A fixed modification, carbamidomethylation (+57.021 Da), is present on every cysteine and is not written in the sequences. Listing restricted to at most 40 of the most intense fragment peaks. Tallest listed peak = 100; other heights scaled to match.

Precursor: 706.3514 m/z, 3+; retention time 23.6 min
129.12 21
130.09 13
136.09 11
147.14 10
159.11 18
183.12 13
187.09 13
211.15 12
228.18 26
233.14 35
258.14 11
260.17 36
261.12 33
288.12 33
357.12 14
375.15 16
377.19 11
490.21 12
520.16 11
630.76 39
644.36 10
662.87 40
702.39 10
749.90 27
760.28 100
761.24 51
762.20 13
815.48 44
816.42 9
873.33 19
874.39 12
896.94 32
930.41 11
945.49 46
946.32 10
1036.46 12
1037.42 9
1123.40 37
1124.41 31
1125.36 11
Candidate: INPYMSSPCHVEVILTEK
Estimated confidence: confident
Modified residues: only the fixed ones; Molecular formula: C93H149N23O29S2; Calculated monoisotopic mass: 2116.0333 Da; Precursor mass error: -0.4 ppm; Matched intensity: 43%; Backbone bonds with an ion: 10 of 17; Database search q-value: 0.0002; Protein match: Large ribosomal subunit protein uL22 (RpL17, Q9W3W8); Protein positions: 136-153; Species: Drosophila melanogaster; Observed mass: 2116.032 Da; Residues whose order the peaks leave open: I1-N2, P8-H10, V11-E12, V13-I14, T16-E17
Peak annotations: 129.12 y1-H2O | 136.09 imm. Y | 147.14 y1 | 211.15 b2-NH3 | 228.18 b2 | 258.14 y2-H2O | 377.19 y3 | 490.21 y4 | 630.76 y16^3+ | 662.87 y11^2+ | 702.39 y6 | 749.90 y13^2+ | 815.48 y14^2+ | 873.33 b8-NH3 | 874.39 b8-NH3 isotope | 896.94 y15^2+ | 930.41 y8 | 945.49 y16^2+

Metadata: Organisms in this study: Drosophila melanogaster and Homo sapiens. Sample conditions: strain: S2. Digest: trypsin. The instrument used was Orbitrap Fusion. Expect fragment mass errors of up to 0.5 m/z.